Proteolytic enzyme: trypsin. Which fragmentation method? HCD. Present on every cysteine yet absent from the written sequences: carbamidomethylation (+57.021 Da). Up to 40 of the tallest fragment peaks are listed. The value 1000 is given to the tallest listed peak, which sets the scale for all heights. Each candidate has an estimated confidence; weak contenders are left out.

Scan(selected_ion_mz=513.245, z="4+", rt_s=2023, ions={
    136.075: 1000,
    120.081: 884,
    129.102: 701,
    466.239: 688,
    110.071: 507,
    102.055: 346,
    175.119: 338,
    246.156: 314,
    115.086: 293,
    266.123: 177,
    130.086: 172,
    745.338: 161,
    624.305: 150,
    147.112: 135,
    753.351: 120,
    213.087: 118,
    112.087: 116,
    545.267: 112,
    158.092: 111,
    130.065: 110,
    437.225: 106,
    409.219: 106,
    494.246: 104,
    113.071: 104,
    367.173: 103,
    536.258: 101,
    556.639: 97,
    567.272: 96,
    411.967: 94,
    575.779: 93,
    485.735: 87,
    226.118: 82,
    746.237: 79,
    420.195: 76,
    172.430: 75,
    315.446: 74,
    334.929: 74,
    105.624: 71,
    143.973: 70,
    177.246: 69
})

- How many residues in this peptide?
  17 residues long.

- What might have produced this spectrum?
  RKEESDKNYFEGTGYAR [confident, 99%]

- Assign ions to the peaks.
  m/z 102.055: imm E
m/z 112.087: imm R-NH3
m/z 120.081: imm F
m/z 136.075: imm Y
m/z 158.092: y(1)-NH3
m/z 175.119: y(1)
m/z 246.156: y(2)
m/z 409.219: y(3)
m/z 437.225: b(7)++
m/z 466.239: y(4)
m/z 485.735: b(8)-NH3++
m/z 494.246: b(8)++
m/z 575.779: b(9)++
m/z 624.305: y(6)
m/z 745.338: b(6)
m/z 753.351: y(7)

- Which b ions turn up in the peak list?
  b6, b7, b8 and b9.

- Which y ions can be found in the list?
  y1, y2, y3, y4, y6 and y7.

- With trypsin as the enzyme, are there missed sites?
  Missed cleavage count: 3; located after R1, K2 and K7.

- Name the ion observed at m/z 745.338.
  m/z 745.338 = b(6); the first 6 residues (RKEESD), charge 1+.